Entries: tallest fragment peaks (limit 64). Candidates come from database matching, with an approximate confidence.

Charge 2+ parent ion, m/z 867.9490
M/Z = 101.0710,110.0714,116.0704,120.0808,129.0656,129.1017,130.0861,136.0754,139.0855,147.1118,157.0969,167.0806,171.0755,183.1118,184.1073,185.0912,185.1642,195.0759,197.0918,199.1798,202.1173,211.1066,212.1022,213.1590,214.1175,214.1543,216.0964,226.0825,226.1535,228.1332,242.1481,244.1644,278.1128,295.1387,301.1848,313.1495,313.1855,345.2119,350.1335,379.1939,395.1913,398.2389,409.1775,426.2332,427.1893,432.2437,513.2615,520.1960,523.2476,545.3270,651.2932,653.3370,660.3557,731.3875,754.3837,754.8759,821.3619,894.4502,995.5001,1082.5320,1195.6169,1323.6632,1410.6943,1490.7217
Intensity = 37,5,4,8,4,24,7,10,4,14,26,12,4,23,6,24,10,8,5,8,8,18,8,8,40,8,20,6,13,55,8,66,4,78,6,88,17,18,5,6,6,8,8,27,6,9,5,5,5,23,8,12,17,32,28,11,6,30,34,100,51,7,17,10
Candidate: INPSQLSTYADLSTPK
How sure: 99%
Modifications: none; Formula: C76H123N19O27; Cleavages seen: 14 of 15; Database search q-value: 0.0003; Order not shown by the fragments: I1-N2
What each peak is: y1 (147.1118), y2 (244.1644), y3 (345.2119), y4 (432.2437), y5 (545.3270), y6 (660.3557), y7 (731.3875), y8 (894.4502), y9 (995.5001), y10 (1082.5320), y11 (1195.6169), y12 (1323.6632), y13 (1410.6943), y14^2+ (754.3837), b2 (228.1332), y1-H2O (129.1017), y1-NH3 (130.0861), y2-H2O (226.1535), y12-H2O^2+ (653.3370), y14-NH3 (1490.7217), b2-NH3 (211.1066), b4-NH3 (395.1913), b5-NH3 (523.2476), internal-PS-CO (157.0969), internal-PS-H2O (167.0806), internal-NP-CO (184.1073), internal-PS (185.0912), internal-NP (212.1022), internal-QL-CO (214.1543), internal-SQ (216.0964), internal-QL (242.1481), internal-PSQ-H2O (295.1387), internal-PSQ (313.1495), internal-YAD (350.1335), internal-PSQL (426.2332), internal-NPSQ (427.1893), internal-PSQLS (513.2615), immonium Q (101.0710), immonium Y (136.0754)

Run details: The enzyme used for digestion was trypsin. The mass spectrometer was Q Exactive. Fragment peaks have been charge-reduced to 1+ wherever their charge could be determined.